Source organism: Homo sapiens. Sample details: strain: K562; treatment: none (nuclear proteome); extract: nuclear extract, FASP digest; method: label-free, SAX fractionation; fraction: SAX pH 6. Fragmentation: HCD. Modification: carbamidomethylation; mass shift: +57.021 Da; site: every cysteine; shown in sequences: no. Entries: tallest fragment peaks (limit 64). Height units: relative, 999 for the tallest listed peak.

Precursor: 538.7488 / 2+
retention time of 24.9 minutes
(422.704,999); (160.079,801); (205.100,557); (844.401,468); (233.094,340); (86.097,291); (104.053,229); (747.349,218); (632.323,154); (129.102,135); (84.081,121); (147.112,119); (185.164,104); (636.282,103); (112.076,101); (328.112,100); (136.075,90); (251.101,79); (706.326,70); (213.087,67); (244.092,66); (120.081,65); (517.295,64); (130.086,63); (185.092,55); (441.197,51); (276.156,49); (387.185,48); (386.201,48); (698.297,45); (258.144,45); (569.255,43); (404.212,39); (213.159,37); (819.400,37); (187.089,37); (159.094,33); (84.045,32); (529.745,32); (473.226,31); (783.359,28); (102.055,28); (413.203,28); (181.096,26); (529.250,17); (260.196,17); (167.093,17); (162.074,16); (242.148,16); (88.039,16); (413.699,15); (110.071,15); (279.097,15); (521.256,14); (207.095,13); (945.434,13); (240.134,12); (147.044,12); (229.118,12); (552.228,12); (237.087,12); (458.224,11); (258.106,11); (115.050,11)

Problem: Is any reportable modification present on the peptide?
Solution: Nope.

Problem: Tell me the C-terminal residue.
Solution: Lysine [K].

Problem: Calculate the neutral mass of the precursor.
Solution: It is 1075.483 Da, since (m/z − 1.00728) × 2 gives that value.

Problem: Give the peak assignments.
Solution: 147.112 [y1 +K] | 276.156 [y2 +E] | 404.212 [y3 +Q] | 517.295 [y4 +L] | 632.323 [y5 +D] | 747.349 [y6 +D] | 844.401 [y7 +P] | 422.704 [y7^2] | 473.226 [y8^2 +T] | 233.094 [b2 +MT] | 129.102 [y1-18] | 130.086 [y1-17] | 258.144 [y2-18] | 386.201 [y3-18] | 387.185 [y3-17] | 413.699 [y7-18^2] | 205.100 [a2] | 529.745 [precursor-18^2] | 185.092 [internal-PD-28] | 213.087 [internal-PD] | 229.118 [internal-DL] | 242.148 [internal-LQ] | 258.106 [internal-QE] | 328.112 [internal-PDD] | 441.197 [internal-PDDL] | 569.255 [internal-PDDLQ] | 698.297 [internal-PDDLQE] | 84.045 [imm. E-18] | 84.081 [imm. K-17] | 86.097 [imm. L/I] | 88.039 [imm. D] | 102.055 [imm. E] | 104.053 [imm. M]

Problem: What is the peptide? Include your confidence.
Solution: {"MTPDDLQEK": "99%"}